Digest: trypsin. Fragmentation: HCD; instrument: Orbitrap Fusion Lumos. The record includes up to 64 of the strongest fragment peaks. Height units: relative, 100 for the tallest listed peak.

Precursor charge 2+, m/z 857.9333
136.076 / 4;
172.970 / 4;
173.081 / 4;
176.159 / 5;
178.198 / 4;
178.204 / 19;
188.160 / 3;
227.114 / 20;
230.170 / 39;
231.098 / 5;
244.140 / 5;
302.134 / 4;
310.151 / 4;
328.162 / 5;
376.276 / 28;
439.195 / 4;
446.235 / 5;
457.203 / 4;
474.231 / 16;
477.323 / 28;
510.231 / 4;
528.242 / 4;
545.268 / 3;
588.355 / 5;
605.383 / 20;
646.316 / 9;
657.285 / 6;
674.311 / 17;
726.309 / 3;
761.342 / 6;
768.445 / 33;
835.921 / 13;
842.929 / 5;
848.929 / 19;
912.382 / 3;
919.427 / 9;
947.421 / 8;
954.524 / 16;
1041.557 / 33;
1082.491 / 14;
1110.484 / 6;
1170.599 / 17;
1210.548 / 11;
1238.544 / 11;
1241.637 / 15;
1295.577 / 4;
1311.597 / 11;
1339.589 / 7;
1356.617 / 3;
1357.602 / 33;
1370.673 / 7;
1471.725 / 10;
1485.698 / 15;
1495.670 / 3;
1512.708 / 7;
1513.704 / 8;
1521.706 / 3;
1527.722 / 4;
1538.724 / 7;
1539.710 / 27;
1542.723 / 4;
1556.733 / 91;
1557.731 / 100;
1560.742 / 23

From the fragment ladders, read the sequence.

Since the precursor at m/z 857.9333 has charge 2+, its neutral mass is 1713.852 Da.

y ions read from the C-terminal end; the starting point is water plus a proton (19.018):
y1 376.276: +357.258 = K(+229.16)
y2 477.323: +101.047 = T
y3 605.383: +128.060 = Q
y4 768.445: +163.062 = Y
y5 954.524: +186.079 = W
y6 1041.557: +87.033 = S
y7 1170.599: +129.042 = E
y8 1241.637: +71.038 = A
y9 1370.673: +129.036 = E
y10 1471.725: +101.052 = T
End of the y ladder to MH+: 243.13 = a gap that may be R + S (this step gives no order)

b ladder as read from the N-terminus, with a proton (1.007) as the base:
b2 244.140: +243.133 = a gap that may be R + S (this step gives no order)
b4 474.231: +230.091 = a gap that may be E + T, or M + V (this step gives no order)
b5 545.268: +71.037 = A
b6 674.311: +129.043 = E
b7 761.342: +87.031 = S
b8 947.421: +186.079 = W
b9 1110.484: +163.063 = Y
b10 1238.544: +128.060 = Q
b11 1339.589: +101.045 = T
Gap from the last b ion to MH+ - H2O: 357.26 = K(+229.16)

So far the sequence reads <243.133>TEAESWYQTK[TMT6plex], with masses in place of the unread parts.

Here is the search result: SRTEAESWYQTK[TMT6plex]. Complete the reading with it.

243.133: SR, 243.133 by calculation
Its calculated mass is 1713.853 Da, and the precursor gives 1713.852.

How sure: 99%
Fragment matches:
376.276: y1
477.323: y2
605.383: y3
768.445: y4
954.524: y5
1041.557: y6
1170.599: y7
1241.637: y8
1370.673: y9
1471.725: y10
244.140: b2
474.231: b4
545.268: b5
674.311: b6
761.342: b7
947.421: b8
1110.484: b9
1238.544: b10
1339.589: b11
588.355: y3-NH3
227.114: b2-NH3
328.162: b3-NH3
457.203: b4-NH3
528.242: b5-NH3
657.285: b6-NH3
446.235: a4
646.316: a6
919.427: a8
1082.491: a9
1210.548: a10
1311.597: a11
848.929: precursor-H2O++
231.098: int TE
302.134: int TEA
136.076: imm Y
230.170: tag ion